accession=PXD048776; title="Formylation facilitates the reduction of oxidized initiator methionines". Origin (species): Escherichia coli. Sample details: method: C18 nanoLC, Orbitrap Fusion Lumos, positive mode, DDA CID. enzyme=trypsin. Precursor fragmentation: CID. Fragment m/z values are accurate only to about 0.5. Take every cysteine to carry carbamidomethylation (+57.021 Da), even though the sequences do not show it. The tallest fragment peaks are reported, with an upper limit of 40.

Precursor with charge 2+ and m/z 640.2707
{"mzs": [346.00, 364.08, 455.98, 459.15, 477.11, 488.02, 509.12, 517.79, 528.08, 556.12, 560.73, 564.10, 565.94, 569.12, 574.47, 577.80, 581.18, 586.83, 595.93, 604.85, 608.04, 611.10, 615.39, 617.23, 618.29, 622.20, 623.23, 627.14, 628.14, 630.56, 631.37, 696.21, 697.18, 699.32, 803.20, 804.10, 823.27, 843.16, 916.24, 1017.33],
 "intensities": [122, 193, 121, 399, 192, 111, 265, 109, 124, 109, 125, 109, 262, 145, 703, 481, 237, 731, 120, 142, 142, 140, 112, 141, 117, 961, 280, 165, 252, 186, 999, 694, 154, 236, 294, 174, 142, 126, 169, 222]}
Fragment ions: y6 803.20; y7 +L 916.24; y8 +T 1017.33; y8^2 509.12; b3 +DFT 364.08; b4 +L 477.11; b7 +CAD 823.27; b3-H2O 346.00; b4-H2O or y7^2 459.15; parent-H2O^2 631.37; y6 iso1 804.10
What it could be:
1. DFTLCADM[Dioxidation]FK: about even, 40%
2. none of these: about even, 60%
Precursor neutral mass: 1278.527 Da